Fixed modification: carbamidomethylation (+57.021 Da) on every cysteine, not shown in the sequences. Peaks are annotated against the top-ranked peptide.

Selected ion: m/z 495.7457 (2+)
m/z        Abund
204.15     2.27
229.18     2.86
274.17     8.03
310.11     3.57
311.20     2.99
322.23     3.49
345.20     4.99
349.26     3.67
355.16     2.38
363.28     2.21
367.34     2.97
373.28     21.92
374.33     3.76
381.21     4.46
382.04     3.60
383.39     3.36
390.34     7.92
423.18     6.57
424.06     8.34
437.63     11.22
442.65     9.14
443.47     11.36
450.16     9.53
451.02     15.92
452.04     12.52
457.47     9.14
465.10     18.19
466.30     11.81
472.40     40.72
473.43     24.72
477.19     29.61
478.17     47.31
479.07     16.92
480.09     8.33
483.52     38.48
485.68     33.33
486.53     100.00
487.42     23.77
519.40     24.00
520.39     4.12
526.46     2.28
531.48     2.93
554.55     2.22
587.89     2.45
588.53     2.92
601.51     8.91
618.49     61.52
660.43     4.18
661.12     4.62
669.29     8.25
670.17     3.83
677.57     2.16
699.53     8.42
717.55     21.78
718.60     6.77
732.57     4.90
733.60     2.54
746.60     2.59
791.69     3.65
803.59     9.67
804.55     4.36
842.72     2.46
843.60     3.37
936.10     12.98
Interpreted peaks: 390.34 -> y3+ +NTR; 519.40 -> y4+ +E; 618.49 -> y5+ +V; 717.55 -> y6+ +V; 424.06 -> y7++ +E; 274.17 -> b3+ +SGE; 373.28 -> b4+ +V; 472.40 -> b5+ +V; 601.51 -> b6+ +E; 699.53 -> y6-H2O+; 443.47 -> y8-H2O++; 486.53 -> precursor-H2O++; 374.33 -> b4+ isotope; 520.39 -> y4+ isotope; 718.60 -> y6+ isotope
Peptide matches:
- SGEVVENTR (prob. 0.99)
Molecular formula: C39H67N13O17; Precursor mass error: -0.9 ppm; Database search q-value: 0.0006; Termini: one end was not made by the enzyme

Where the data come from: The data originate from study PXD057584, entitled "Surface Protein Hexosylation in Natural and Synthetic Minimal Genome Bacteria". The study covers Mycoplasmoides genitalium G37 and Mycoplasma mycoides subsp. capri str. GM12. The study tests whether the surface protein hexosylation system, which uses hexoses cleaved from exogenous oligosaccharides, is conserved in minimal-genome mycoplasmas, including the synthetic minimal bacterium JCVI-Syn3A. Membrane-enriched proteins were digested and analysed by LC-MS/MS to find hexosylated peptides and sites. The sample: strain: JCVI-Syn3A; material: membrane-enriched cell fraction; genotype: synthetic minimal genome; medium: SP4 medium with 3 mg/mL maltose; time: stationary phase; extract: trypsin/Lys-C digest, C18 cleanup. The protease used was trypsin. Instrument for these spectra: LTQ Orbitrap Velos Pro. The fragment scans are low resolution (about ±0.5 m/z).